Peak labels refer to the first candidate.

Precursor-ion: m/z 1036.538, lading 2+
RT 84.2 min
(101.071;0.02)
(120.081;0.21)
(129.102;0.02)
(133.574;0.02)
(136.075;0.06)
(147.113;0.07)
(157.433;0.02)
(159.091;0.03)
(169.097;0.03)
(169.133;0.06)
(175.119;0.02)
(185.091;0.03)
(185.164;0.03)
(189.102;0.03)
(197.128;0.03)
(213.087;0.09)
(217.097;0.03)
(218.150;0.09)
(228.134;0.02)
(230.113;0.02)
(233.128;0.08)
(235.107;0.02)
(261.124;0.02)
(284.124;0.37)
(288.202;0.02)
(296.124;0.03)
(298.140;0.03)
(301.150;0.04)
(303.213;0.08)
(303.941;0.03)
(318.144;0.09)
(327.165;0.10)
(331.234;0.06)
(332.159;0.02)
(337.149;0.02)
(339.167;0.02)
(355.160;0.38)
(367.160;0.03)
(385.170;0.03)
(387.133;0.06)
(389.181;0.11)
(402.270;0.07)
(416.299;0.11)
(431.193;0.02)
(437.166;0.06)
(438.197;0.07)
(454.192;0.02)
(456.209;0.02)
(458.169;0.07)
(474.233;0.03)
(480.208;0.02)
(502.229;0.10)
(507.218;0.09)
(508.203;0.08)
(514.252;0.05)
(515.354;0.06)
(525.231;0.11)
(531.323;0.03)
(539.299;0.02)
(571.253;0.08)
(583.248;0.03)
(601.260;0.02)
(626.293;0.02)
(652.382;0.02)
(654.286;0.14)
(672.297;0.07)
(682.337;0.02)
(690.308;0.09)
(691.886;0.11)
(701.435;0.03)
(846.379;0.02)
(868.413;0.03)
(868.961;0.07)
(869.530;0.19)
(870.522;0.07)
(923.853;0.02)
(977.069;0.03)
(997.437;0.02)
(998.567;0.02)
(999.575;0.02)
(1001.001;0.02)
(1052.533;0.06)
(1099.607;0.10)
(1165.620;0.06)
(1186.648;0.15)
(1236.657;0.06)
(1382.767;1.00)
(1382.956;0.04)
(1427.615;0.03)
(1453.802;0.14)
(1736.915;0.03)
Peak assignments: 120.08 (imm(F)) | 129.10 (y(1)-H2O) | 147.11 (y(1)) | 159.09 (imm(W)) | 169.10 (int AP) | 169.13 (int PV-CO) | 185.09 (int PD-CO) | 197.13 (int PV) | 213.09 (int PD) | 217.10 (b(2)-H2O) | 218.15 (y(2)) | 235.11 (b(2)) | 284.12 (int PDA) | 298.14 (int EPA) | 318.14 (b(3)-H2O) | 331.23 (y(3)) | 355.16 (int PDAA) | 385.17 (int TPDA) | 402.27 (y(4)) | 514.25 (int PVSTE) | 515.35 (y(5)) | 539.30 (int PAWLA) | 601.26 (b(6)-H2O) | 652.38 (int PAWLAL) | 672.30 (b(7)-H2O) | 690.31 (b(7)) | 691.89 (y(13) 2+) | 701.44 (y(6)) | 868.41 (b(9)-H2O) | 868.96 (y(17) 2+) | 869.53 (y(8)) | 998.57 (y(9)) | 999.58 (y(9) M+1) | 1099.61 (y(10)) | 1186.65 (y(11)) | 1382.77 (y(13)) | 1453.80 (y(14)) | 1736.92 (y(17))
Candidates:
  FSTPDAAPVSTEPAWLALAK | almost certain, 99%
Modifications: none
Theoretical neutral mass: 2071.0626 Da
Bond coverage: 14 of 19
Precursor neutral mass: 2071.061 Da
Stretches of unproven order: F1-S2, P4-A6, P8-V9, P13-A14

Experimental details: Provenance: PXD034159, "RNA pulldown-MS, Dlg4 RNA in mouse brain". The biological material was derived from Mus musculus. Experimental condition: material: brain lysate; extract: RNA pulldown eluate (biotin elution). The proteins were cleaved with trypsin. Spectrometer: Q Exactive HF.